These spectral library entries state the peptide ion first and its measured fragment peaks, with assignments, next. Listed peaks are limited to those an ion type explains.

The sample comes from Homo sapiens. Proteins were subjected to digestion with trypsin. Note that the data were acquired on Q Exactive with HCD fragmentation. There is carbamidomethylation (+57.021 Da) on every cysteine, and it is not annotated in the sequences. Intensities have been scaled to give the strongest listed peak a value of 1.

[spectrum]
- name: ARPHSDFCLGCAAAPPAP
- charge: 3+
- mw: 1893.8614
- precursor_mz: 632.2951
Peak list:
110.072 (int. 0.188) [imm. H]
116.071 (int. 1.000) [y1]
120.081 (int. 0.253) [imm. F]
133.043 (int. 0.168) [imm. C(cam)]
169.097 (int. 0.247) [y2-H2O]
187.108 (int. 0.198) [y2]
211.118 (int. 0.072) [b2-NH3]
266.149 (int. 0.712) [y3-H2O]
284.160 (int. 0.197) [y3]
337.188 (int. 0.068) [AAPP internal]
381.213 (int. 0.862) [y4]
486.210 (int. 0.144) [b8++]
542.752 (int. 0.086) [b9++]
571.262 (int. 0.159) [b10++]
651.278 (int. 0.282) [b11++]
664.314 (int. 0.086) [b6]
686.796 (int. 0.393) [b12++]
722.316 (int. 0.402) [b13++]
757.835 (int. 0.284) [b14++]
811.386 (int. 0.064) [b7]
1141.529 (int. 0.072) [b10]
1486.661 (int. 0.096) [a14]
1514.666 (int. 0.175) [b14]
Certainty: firm

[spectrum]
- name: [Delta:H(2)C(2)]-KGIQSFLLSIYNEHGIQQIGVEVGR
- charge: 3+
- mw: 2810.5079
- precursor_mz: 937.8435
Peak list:
110.071 (int. 0.452) [imm. H]
120.080 (int. 0.173) [imm. F]
136.075 (int. 0.353) [imm. Y]
155.117 (int. 0.398) [b1]
175.118 (int. 0.167) [y1]
212.138 (int. 0.112) [b2]
232.139 (int. 0.252) [y2]
297.227 (int. 0.102) [a3]
325.222 (int. 0.231) [b3]
331.206 (int. 0.269) [y3]
436.254 (int. 0.165) [b4-NH3]
453.276 (int. 0.122) [b4]
460.248 (int. 0.178) [y4]
491.788 (int. 0.107) [b9-H2O++]
616.337 (int. 0.514) [y6]
646.852 (int. 0.501) [y12++]
687.382 (int. 0.109) [b6]
729.422 (int. 0.254) [y7]
800.467 (int. 0.179) [b7]
828.937 (int. 0.300) [b14++]
849.930 (int. 0.132) [y15++]
850.424 (int. 0.189) [y15++ 13C]
857.459 (int. 0.553) [b15++]
906.472 (int. 0.136) [y16++]
913.546 (int. 0.197) [b8]
913.982 (int. 0.186) [b16++]
932.167 (int. 1.000) [p-NH3+++]
949.985 (int. 0.231) [y17++]
968.519 (int. 0.103) [y9-NH3]
978.016 (int. 0.141) [b17++]
982.568 (int. 0.113) [b9-H2O]
985.539 (int. 0.500) [y9]
1000.582 (int. 0.114) [b9]
1006.527 (int. 0.237) [y18++]
1042.046 (int. 0.149) [b18++]
1063.059 (int. 0.137) [y19++]
1095.650 (int. 0.126) [b10-H2O]
1098.612 (int. 0.276) [y10]
1113.661 (int. 0.134) [b10]
1136.594 (int. 0.156) [y20++]
1155.643 (int. 0.849) [y11]
1171.610 (int. 0.141) [y21-NH3++]
1180.121 (int. 0.206) [y21++]
1292.694 (int. 0.337) [y12]
1329.206 (int. 0.115) [y24++]
1519.811 (int. 0.167) [b13]
Certainty: good